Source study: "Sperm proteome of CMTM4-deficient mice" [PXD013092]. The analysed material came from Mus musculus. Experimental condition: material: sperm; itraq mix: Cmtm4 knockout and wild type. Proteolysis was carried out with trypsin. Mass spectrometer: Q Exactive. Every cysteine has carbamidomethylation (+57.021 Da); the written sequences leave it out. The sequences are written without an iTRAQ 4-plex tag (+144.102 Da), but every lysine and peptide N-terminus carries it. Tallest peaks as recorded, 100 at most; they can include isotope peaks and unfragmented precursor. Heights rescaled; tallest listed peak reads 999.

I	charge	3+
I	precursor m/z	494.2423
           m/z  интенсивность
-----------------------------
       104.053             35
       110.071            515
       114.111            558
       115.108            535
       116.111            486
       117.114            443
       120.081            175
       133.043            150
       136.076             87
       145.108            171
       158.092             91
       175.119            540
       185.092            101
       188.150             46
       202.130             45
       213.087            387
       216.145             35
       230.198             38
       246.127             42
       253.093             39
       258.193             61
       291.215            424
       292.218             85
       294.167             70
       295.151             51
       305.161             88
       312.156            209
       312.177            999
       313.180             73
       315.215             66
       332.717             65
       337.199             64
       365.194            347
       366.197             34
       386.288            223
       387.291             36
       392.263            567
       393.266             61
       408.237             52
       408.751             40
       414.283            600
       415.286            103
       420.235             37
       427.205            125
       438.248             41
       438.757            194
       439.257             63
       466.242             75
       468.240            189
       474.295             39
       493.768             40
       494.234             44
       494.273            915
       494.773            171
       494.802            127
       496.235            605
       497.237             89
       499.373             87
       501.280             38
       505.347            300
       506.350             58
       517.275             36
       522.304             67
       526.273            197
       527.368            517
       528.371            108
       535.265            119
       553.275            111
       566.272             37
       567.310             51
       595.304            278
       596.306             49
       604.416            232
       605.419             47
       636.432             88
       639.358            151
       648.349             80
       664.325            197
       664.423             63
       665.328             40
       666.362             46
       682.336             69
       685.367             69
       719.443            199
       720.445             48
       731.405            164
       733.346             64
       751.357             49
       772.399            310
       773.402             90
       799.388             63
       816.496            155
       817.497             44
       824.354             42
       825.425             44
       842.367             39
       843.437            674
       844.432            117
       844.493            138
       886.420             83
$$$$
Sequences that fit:
1. GYMVSCLVDHR (0.99)
Mods: only the fixed ones
Calculated mass: 1479.7084 Da
Precursor mass error: -2.3 ppm
Share of listed intensity explained: 44%
Bonds covered: 10 of 10
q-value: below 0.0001
Neutral mass: 1479.705 Da
Annotation:
y2	312.177
b3	496.235
reporter ion	114.111
y1	175.119
reporter ion	115.108
Imm-H	110.071
reporter ion	116.111
reporter ion	117.114
b2	365.194
b4	595.304
b5-H2O	664.325
y4	526.273
a3	468.240
whole tag	145.108
y5	639.358
Imm-C(cam)	133.043
y3	427.205
y1-NH3	158.092
b3 iso1	497.237
Imm-Y	136.076
y7	886.420
y2 iso1	313.180
y2-H2O	294.167
b5	682.336
a2	337.199
y6	799.388
y2-NH3	295.151
a4	567.310
b4 iso1	596.306
b1	202.130
b6-H2O	824.354
b5-H2O iso1	665.328
b6	842.367
Imm-M	104.053
b2 iso1	366.197